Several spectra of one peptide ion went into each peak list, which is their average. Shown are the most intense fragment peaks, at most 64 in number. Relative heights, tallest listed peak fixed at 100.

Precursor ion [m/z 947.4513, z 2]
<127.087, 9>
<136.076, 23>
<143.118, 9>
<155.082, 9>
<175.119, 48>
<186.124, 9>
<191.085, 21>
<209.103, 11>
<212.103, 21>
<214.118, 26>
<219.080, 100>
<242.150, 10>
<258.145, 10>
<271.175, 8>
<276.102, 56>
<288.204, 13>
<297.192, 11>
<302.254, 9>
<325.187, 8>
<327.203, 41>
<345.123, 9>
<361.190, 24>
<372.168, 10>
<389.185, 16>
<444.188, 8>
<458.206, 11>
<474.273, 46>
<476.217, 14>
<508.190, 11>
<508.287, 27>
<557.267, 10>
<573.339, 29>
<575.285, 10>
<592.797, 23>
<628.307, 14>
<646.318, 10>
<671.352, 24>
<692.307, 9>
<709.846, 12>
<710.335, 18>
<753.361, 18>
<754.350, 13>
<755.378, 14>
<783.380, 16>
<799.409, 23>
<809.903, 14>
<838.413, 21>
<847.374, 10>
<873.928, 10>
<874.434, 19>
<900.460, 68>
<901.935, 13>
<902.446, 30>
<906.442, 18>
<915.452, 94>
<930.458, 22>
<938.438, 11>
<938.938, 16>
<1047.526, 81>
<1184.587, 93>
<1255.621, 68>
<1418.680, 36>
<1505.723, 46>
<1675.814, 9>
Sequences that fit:
1. M[Oxidation]AGLSYAHFTQYGYLR 99%
Intensity explained: 80%
Organism: Escherichia coli
Stretches of unproven order: G13-Y14
Explained peaks: 136.076 [Y immonium], 155.082 [b2-CH4SO], 175.119 [y1], 191.085 [a2], 209.103 [internal AH], 212.103 [b3-CH4SO], 219.080 [b2], 242.150 [internal AGL], 258.145 [internal GLS], 271.175 [y2-NH3], 276.102 [b3], 288.204 [y2], 325.187 [b4-CH4SO], 361.190 [a4], 372.168 [internal YAH], 389.185 [b4], 458.206 [b5-H2O], 476.217 [b5], 508.287 [y4], 575.285 [b6-CH4SO], 592.797 [y9²⁺], 628.307 [y10²⁺], 646.318 [b7-CH4SO], 671.352 [y5], 692.307 [b7-H2O], 709.846 [y11²⁺], 710.335 [y11²⁺+i], 753.361 [y12²⁺], 783.380 [b8-CH4SO], 799.409 [y6], 809.903 [y13²⁺], 838.413 [y14²⁺], 847.374 [b8], 873.928 [y15²⁺], 874.434 [y15²⁺+i], 900.460 [y7], 915.452 [precursor-CH4SO²⁺], 930.458 [b9-CH4SO], 938.438 [precursor-H2O²⁺], 938.938 [precursor-NH3²⁺], 1047.526 [y8], 1184.587 [y9], 1255.621 [y10], 1418.680 [y11], 1505.723 [y12], 1675.814 [y14]

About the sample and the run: The sample was sourced from Escherichia coli. The technique used to fragment the peptides was HCD.